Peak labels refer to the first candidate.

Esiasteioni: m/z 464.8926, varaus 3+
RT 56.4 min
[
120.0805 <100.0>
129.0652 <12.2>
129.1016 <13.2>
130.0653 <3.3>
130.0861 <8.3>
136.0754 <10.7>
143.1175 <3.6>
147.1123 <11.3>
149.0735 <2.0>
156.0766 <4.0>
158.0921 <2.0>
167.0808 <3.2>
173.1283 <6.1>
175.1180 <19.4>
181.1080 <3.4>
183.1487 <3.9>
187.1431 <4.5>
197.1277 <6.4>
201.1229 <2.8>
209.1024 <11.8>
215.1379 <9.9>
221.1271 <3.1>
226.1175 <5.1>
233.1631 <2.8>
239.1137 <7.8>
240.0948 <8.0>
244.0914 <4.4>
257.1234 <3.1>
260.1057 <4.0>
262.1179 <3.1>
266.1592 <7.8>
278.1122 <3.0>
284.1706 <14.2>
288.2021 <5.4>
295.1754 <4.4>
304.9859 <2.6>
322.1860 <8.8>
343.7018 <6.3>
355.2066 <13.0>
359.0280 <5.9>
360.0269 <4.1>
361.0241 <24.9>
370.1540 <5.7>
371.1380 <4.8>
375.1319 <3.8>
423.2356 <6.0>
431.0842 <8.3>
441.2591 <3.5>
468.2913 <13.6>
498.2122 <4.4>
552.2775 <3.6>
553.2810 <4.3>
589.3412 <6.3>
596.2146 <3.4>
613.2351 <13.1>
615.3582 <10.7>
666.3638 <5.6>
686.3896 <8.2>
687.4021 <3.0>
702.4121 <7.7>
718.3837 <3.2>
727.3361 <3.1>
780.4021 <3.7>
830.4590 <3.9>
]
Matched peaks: y1 = 147.1123, y2 = 284.1706, y3 = 355.2066, y4 = 468.2913, y5 = 615.3582, b2 = 257.1234, y1-H2O = 129.1016, y1-NH3 = 130.0861, y2-H2O = 266.1592, b2-H2O = 239.1137, b2-NH3 = 240.0948, b3-H2O = 370.1540, b3-NH3 = 371.1380, b4-H2O = 498.2122, b5-H2O = 613.2351, internal-AH-CO = 181.1080, internal-AH = 209.1024, internal-QD = 244.0914, internal-QM = 260.1057, internal-LAH = 322.1860, internal-MQD = 375.1319, imm F = 120.0805
Best match: QQMQDFFLAHK - very strong
Mass error: -6.9 ppm | Explained intensity: 54% | Cleavages seen: 6 of 10 | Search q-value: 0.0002 | Protein's organism: Mus musculus | Precursor neutral mass: 1391.656 Da | Stretches of unproven order: M3-F6

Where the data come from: Species: Mus musculus. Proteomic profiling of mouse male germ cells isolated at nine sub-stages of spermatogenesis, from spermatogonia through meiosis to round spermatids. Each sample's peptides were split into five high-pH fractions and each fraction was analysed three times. Cleaved with trypsin. Which instrument and fragmentation? Q Exactive HF and HCD.